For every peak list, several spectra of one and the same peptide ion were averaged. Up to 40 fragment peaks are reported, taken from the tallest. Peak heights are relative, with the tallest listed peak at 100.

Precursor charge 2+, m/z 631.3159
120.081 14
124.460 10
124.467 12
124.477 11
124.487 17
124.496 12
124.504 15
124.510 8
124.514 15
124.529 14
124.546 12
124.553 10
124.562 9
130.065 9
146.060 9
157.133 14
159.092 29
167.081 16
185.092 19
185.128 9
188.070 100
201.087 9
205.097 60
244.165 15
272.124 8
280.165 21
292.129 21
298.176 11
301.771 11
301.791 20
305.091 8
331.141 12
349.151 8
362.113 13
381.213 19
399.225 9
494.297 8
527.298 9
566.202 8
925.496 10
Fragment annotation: {"y1 +W": 205.097, "y2 +S": 292.129, "y3 +G": 349.151, "y5 +GC(cam)": 566.202, "b2 +LA": 185.128, "y3-H2O": 331.141, "a2": 157.133, "int. PSL-H2O": 280.165, "int. PSL": 298.176, "int. C(cam)GS": 305.091, "int. GC(cam)GS": 362.113, "int. PSLT": 399.225, "W immonium": 159.092}
Top candidate: LAPSLTLGC(cam)GSW [90%]
Chemical formula: C56H88N14O17S
Theoretical neutral mass: 1260.6173 Da
From protein: Bifunctional aldehyde-alcohol dehydrogenase AdhE (adhE, P0A9Q7)
Order taken from the database: L1-A2, P3-L7, G8-C9

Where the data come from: The sample was prepared from Escherichia coli. Ion dissociation was performed by HCD.